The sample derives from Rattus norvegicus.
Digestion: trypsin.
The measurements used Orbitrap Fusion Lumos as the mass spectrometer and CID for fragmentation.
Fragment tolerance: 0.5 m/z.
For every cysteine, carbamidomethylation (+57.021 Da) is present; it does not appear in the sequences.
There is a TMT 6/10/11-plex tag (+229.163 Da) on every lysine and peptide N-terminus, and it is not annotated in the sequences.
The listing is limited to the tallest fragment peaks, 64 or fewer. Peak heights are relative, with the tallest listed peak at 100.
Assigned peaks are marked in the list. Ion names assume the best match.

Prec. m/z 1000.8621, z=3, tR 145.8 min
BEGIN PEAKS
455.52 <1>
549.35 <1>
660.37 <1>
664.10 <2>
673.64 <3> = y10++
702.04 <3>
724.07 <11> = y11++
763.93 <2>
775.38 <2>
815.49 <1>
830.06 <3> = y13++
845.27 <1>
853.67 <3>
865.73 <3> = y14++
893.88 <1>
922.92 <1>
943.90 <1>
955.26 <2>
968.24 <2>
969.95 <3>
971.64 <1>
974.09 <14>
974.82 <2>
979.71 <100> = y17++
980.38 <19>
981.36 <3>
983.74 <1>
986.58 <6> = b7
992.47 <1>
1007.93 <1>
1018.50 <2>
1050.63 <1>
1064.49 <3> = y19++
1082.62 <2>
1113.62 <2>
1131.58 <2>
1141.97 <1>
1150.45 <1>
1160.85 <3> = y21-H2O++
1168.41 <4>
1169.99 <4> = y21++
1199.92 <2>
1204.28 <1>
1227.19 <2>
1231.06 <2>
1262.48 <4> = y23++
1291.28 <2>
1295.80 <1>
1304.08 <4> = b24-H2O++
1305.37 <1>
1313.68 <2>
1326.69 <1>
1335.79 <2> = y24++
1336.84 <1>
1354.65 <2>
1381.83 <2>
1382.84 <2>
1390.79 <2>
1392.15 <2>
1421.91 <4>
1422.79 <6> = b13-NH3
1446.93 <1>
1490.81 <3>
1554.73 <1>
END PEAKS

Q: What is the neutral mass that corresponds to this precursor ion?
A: A neutral mass of 2999.564 Da follows from (m/z − 1.00728) × 3.

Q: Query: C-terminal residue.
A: K (lysine).

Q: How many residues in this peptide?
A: 25 amino acid residues.

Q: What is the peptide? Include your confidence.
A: TM(ox)ANPIIGNGGAPDTTARDELGLNK (high)

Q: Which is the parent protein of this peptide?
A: Carbamoyl-phosphate synthase [ammonia], mitochondrial (Cps1, P07756), residues 95 to 119.

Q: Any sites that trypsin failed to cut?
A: Missed after R18; count 1.

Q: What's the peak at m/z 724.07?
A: Ion: y11++. m/z: 724.07. Corresponds to the last 11 residues (TTARDELGLNK), charge 2+.